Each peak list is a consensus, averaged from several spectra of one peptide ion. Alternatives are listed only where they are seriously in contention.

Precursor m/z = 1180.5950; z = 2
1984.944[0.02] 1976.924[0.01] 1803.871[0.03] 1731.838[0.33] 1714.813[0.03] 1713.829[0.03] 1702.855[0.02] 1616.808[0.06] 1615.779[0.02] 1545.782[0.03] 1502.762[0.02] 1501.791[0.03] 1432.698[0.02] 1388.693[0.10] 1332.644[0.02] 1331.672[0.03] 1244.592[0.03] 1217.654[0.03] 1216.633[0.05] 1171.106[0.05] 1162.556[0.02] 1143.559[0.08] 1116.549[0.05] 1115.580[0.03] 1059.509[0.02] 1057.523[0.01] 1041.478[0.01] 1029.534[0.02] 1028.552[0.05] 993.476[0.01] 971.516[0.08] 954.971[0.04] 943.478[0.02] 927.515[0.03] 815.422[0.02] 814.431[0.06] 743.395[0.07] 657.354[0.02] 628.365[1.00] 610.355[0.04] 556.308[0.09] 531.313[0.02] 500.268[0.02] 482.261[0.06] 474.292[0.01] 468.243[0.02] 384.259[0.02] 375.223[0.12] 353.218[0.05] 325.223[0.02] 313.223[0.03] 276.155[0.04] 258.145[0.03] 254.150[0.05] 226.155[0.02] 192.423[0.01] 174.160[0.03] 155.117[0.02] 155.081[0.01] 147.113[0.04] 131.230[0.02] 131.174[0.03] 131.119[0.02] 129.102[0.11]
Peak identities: 147.113 y1 +K, 276.155 y2 +E, 375.223 y3 +V, 474.292 y4 +V, 531.313 y5 +G, 628.365 y6 +P, 743.395 y7 +D, 814.431 y8 +A, 927.515 y9 +L, 1028.552 y10 +T, 1115.580 y11 +S, 1216.633 y12 +T, 1331.672 y13 +D, 1388.693 y14 +G, 1501.791 y15 +L, 1616.808 y16 +N[+0.9840], 1976.924 y20, 1116.549 y23^2 +IAA, 313.223 b3 +KIA, 384.259 b4 +A, 556.308 b6 +GD, 657.354 b7 +T, 1029.534 b11, 1332.644 b14 +DTS, 993.476 b21^2, 129.102 y1-H2O, 258.145 y2-H2O, 610.355 y6-H2O, 1714.813 b18-H2O, 155.081 internal PG, 254.150 internal PGV, 353.218 internal PGVV, 482.261 internal PGVVE, 815.422 y8 M+1, 1217.654 y12 M+1
Best hit: KIAAGDTSN[+0.9840]LGDTSTLADPGVVEK (confident, 99%)
Formula: C99H166N26O40
Protein: Acetyl-coenzyme A synthetase (acs, P27550)
Species: Escherichia coli

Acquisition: This sample is of Escherichia coli origin. How were the ions fragmented? By HCD.